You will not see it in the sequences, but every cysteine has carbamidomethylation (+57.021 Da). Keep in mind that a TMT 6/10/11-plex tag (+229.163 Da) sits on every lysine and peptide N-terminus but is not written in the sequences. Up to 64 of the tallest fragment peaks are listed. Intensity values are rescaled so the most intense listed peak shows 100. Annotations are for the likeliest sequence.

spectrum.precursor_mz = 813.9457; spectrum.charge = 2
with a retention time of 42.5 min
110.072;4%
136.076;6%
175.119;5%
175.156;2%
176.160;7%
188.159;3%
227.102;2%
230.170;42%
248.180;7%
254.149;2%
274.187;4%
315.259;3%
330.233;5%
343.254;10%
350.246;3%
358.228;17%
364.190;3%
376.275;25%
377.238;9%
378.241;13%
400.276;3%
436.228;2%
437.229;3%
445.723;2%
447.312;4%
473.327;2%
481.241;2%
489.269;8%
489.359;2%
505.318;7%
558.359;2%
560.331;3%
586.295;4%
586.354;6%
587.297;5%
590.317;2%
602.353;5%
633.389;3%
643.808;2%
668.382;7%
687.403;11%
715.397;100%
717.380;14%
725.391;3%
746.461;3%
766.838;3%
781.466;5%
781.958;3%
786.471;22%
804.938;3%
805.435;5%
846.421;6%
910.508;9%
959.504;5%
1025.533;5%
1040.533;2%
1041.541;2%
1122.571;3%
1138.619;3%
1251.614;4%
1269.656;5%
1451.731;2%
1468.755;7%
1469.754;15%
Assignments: 376.275 = y1+; 505.318 = y2+; 668.382 = y3+; 781.466 = y4+; 910.508 = y5+; 1025.533 = y6+; 1138.619 = y7+; 1269.656 = y8+; 358.228 = b1+; 489.269 = b2+; 602.353 = b3+; 717.380 = b4+; 846.421 = b5+; 959.504 = b6+; 1122.571 = b7+; 1251.614 = b8+; 330.233 = a1+; 804.938 = prec-H2O++; 805.435 = prec-NH3++; 136.076 = imm(Y); 230.170 = cleaved tag
First choice: QMLDELYEK [99%]
Mods: only the fixed ones
Molecular formula: C67[13C]8H121N13[15N]2O22S
Theoretical neutral mass: 1625.8740 Da
Bonds covered: 8 of 8
Stretches of unproven order: none

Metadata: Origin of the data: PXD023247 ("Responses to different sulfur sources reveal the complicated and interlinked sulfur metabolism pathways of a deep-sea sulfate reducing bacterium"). The sample was sourced from Oceanidesulfovibrio marinus. The sample: run type: fraction series; strain: CS1; material: cells. The digesting enzyme was trypsin. Spectra were acquired by HCD fragmentation; the instrument was Q Exactive Plus.